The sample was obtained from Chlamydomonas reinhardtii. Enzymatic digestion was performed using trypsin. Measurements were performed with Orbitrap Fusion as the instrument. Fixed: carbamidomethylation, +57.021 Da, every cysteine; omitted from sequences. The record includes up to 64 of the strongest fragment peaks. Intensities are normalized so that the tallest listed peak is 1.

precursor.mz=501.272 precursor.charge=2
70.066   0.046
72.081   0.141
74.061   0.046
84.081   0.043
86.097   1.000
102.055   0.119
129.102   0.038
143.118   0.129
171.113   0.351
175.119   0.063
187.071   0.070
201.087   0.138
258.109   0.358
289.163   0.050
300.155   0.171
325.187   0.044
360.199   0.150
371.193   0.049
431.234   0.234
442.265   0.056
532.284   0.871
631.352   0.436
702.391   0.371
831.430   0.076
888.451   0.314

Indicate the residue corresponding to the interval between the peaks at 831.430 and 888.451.
The observed gap, 57.021, agrees with the residue mass of glycine (G), 57.021.

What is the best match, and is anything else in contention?
IGEAVTAAGGR
Confidence: 99%

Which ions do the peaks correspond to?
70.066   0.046 ?
72.081   0.141 imm(V)
74.061   0.046 imm(T)
84.081   0.043 ?
86.097   1.000 imm(L/I)
102.055   0.119 imm(E)
129.102   0.038 ?
143.118   0.129 a2
171.113   0.351 b2
175.119   0.063 y1
187.071   0.070 int(GE)
201.087   0.138 int(EA)
258.109   0.358 int(GEA)
289.163   0.050 y3
300.155   0.171 b3
325.187   0.044 ?
360.199   0.150 y4
371.193   0.049 b4
431.234   0.234 y5
442.265   0.056 ?
532.284   0.871 y6
631.352   0.436 y7
702.391   0.371 y8
831.430   0.076 y9
888.451   0.314 y10

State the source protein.
Uncharacterized protein (CHLRE_11g467617v5, A0A2K3D7G8), residues 111 to 121.